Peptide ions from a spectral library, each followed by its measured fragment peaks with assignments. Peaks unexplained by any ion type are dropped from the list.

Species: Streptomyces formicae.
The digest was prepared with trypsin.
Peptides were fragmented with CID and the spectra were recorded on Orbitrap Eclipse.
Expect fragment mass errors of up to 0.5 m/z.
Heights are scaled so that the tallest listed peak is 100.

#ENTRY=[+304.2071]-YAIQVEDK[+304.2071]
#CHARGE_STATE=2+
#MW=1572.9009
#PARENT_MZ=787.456
[1124.51,10%] [b7 13C]
[1123.61,100%] [b7]
[1107.60,6%] [y7 13C]
[1106.66,50%] [y7]
[1035.60,29%] [y6]
[1008.59,25%] [b6]
[922.48,45%] [y5]
[905.46,17%] [y5-NH3]
[904.43,10%] [y5-H2O]
[879.46,40%] [b5]
[794.45,14%] [y4]
[780.42,16%] [b4]
[778.39,37%] [p-H2O(2+)]
[695.34,37%] [y3]
[653.35,6%] [b3 13C]
[652.46,59%] [b3]
[624.37,6%] [a3]
[566.36,34%] [y2]
[539.27,33%] [b2]
[468.22,45%] [b1]
[451.31,71%] [y1]
[440.24,16%] [a1]
END
Conf.: 0.99

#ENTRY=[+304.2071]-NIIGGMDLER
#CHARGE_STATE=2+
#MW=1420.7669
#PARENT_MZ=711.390
[1247.65,19%] [b9]
[1118.54,16%] [b8]
[1005.56,67%] [b7]
[1003.57,10%] [y9]
[890.39,29%] [y8 or b6]
[777.35,19%] [y7]
[702.82,68%] [p-H2O(2+)]
[645.52,36%] [b3]
[532.35,50%] [y4 or b2]
[504.36,15%] [a2]
[420.17,9%] [b1 13C]
[419.28,51%] [b1]
[418.19,40%] [y3 13C]
[417.23,100%] [y3]
END
Conf.: 0.99